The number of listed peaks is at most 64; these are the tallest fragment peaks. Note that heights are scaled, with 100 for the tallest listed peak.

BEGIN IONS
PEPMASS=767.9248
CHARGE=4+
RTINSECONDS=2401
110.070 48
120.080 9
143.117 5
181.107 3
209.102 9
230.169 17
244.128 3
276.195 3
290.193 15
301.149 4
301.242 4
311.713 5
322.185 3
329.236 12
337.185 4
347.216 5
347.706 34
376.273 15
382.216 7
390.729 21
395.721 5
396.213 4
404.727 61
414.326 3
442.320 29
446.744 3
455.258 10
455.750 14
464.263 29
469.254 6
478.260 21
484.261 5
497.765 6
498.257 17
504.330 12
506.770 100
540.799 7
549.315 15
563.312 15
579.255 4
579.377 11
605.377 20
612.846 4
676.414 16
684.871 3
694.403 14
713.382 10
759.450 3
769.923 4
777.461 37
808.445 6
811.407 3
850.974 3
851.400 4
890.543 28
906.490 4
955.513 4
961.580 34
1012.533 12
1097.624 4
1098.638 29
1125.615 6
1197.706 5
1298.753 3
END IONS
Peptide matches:
1. [+229.1629]-VIHEN[+0.9840]FGIVEGLMTTVHAITATQK[+229.1629] (0.75)
2. [+229.1629]-VIHENFGIVEGLMTTVHAITATQK[+229.1629] isolated at M+1 (0.10)
Either deamidation, or the instrument picked a heavier isotope.
Fragment assignments, assuming the first: y_1 +K[+229.1629] = 376.273 | y_2 +Q = 504.330 | y_3 +T = 605.377 | y_4 +A = 676.414 | y_5 +T = 777.461 | y_6 +I = 890.543 | y_7 +A = 961.580 | y_8 +H = 1098.638 | y_9 +V = 1197.706 | y_10 +T = 1298.753 | y_14²⁺ = 850.974 | b_1 +[+229.1629]-V = 329.236 | b_2 +I = 442.320 | b_3 +H = 579.377 | b_3²⁺ = 290.193 | b_10²⁺ = 684.871 | b_11²⁺ +G = 713.382 | b_12²⁺ +L = 769.923 | y_5-H2O = 759.450 | y_15-H2O²⁺ = 906.490 | a_1 = 301.242 | a_2 = 414.326 | internal HA-CO = 181.107 | internal HA = 209.102 | internal ATQ = 301.149 | internal HAI = 322.185 | imm(H) = 110.070 | imm(F) = 120.080 | whole tag = 230.169

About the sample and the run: Digestion protease: trypsin. Fragmentation was carried out by HCD.